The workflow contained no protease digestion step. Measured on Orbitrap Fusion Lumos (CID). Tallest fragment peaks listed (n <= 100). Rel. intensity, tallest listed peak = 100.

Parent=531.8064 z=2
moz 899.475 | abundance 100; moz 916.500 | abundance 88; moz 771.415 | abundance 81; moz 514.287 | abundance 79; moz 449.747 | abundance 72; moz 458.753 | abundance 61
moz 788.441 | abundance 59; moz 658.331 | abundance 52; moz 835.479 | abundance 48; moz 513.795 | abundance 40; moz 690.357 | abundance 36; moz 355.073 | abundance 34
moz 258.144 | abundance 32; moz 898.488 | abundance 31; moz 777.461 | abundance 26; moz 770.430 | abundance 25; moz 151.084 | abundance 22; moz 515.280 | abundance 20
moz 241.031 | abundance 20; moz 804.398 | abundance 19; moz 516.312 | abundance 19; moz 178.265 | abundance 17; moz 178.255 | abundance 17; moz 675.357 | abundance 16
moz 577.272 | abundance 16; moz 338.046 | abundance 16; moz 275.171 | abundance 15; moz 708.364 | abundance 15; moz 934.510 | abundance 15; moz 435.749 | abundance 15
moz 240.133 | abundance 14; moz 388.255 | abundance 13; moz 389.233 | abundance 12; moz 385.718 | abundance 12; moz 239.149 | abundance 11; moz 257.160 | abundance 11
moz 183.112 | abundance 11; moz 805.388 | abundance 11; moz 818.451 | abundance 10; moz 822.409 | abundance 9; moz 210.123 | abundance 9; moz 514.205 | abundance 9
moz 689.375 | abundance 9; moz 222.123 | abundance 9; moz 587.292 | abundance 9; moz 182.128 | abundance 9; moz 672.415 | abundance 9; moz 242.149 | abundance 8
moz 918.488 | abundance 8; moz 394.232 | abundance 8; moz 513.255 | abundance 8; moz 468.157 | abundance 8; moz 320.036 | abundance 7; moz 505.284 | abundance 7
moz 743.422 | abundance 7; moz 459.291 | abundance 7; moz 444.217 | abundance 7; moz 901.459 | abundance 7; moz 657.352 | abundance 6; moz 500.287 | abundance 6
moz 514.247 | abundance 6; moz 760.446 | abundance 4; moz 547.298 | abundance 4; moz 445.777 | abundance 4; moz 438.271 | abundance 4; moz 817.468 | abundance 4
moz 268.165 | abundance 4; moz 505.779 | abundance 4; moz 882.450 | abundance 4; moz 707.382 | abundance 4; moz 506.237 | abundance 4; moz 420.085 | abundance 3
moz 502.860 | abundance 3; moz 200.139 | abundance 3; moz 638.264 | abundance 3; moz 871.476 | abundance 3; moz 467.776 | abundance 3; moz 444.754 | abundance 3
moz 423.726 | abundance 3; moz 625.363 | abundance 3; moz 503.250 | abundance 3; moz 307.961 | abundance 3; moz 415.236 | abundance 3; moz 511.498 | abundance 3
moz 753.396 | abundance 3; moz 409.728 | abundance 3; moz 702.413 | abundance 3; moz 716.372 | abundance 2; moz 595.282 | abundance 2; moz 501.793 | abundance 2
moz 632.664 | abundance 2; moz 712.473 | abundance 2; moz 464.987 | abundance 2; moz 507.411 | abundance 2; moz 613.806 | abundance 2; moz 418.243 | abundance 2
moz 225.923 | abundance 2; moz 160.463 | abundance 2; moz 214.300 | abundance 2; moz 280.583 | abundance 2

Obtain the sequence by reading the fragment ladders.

A neutral mass of 1061.598 Da follows from the precursor at m/z 531.8064 with charge 2+.

y-ion ladder, read starting at the C-terminus, from H2O plus a proton (19.018):
y2 275.171: +256.153 = a mass that would fit K + Q
y3 388.255: +113.084 = L/I
y4 459.291: +71.036 = A
y5 516.312: +57.021 = G
y6 672.415: +156.103 = R
y7 835.479: +163.064 = Y
From the final y ion to the full peptide (MH+): 227.13 = a mass that would fit A + R, or L/I + N, or Q + V

b ions read from the N-terminal end; the starting point is a proton (1.007):
b(n) 547.298: +546.291 = a gap, not read here
b(n) 675.357: +128.059 = a mass that would fit Q, or A + G
b(n) 788.441: +113.084 = L/I
b(n) 916.500: +128.059 = Q
From: last b ion; to: whole peptide (MH+ - H2O); difference: 128.09 = K

Together the steps give <227.13>YRGALQK, with each open stretch written as its mass. Read L as L or I.

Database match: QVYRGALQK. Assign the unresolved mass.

QV weighs 227.127, for the gap of 227.13.
The whole peptide comes to 1061.598 Da, against 1061.598 measured.

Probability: 99%
Ions assigned: 200.14: a2, 210.12: b2-H2O, 242.15: internal LQ, 257.16: y2-H2O, 258.14: y2-NH3, 275.17: y2, 385.72: b7-H2O^2+, 388.26: y3, 409.73: y7-NH3^2+, 418.24: y7^2+, 449.75: b8-H2O^2+, 458.75: b8^2+, 459.29: y4, 467.78: y8^2+, 516.31: y5, 547.30: b4, 587.29: b5-NH3, 657.35: b6-H2O, 658.33: b6-NH3, 672.42: y6, 675.36: b6, 760.45: a7, 770.43: b7-H2O, 771.42: b7-NH3, 788.44: b7, 818.45: y7-NH3, 835.48: y7, 898.49: b8-H2O, 899.48: b8-NH3, 916.50: b8